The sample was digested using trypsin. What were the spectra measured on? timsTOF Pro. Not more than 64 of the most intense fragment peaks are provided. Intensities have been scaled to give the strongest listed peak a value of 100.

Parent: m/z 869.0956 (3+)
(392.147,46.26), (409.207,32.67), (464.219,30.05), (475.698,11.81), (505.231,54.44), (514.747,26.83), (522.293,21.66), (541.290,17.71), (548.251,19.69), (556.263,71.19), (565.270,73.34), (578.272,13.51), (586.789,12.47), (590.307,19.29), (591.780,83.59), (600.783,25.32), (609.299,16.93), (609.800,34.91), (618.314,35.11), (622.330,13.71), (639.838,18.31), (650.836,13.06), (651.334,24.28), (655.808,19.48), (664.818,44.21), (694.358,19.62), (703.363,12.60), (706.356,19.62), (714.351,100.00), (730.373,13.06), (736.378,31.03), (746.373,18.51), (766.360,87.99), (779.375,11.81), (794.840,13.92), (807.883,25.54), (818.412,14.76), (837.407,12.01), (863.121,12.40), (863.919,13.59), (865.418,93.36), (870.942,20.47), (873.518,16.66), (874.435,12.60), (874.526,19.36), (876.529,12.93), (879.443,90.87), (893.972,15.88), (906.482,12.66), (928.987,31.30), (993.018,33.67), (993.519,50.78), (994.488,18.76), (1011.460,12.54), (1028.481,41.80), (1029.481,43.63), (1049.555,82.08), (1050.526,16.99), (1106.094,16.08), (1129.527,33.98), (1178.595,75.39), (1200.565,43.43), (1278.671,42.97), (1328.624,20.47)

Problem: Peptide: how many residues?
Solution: Its length is 23 residues.

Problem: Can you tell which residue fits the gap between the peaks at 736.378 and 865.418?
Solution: The match is glutamate (E): gap 129.040, residue mass 129.043.

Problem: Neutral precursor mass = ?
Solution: Applying (m/z − 1.00728) × 3 yields 2604.265 Da.

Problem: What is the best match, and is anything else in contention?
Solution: HVLSANNEYTAQVEGLIDEIDFK
Posterior probability: 99%

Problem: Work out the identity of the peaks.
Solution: y3 = 409.207, internal EIDF = 505.231, b9++ = 514.747, y4 = 522.293, b10-H2O++ = 556.263, b10++ = 565.270, b11-H2O++ = 591.780, b11++ = 600.783, b6 = 622.330, y5 = 651.334, b12-H2O++ = 655.808, b12++ = 664.818, y12-H2O++ = 694.358, y12++ = 703.363, b13++ = 714.351, y13-NH3++ = 730.373, b7 = 736.378, y6 = 766.360, b16++ = 863.919, b8 = 865.418, y15++ = 870.942, y7 = 879.443, b9-NH3 = 1011.460, b9 = 1028.481, b9 iso1 = 1029.481, y9 = 1049.555, b10 = 1129.527, y10 = 1178.595, b11 = 1200.565, b12 = 1328.624

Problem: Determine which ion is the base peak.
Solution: The peak at m/z 714.351 is assigned to b13++, which represents the first 13 residues (HVLSANNEYTAQV), charge 2+.

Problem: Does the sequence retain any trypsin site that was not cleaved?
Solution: No, none.

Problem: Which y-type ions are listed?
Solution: y3, y4, y5, y6, y7, y9, y10, y12 and y15.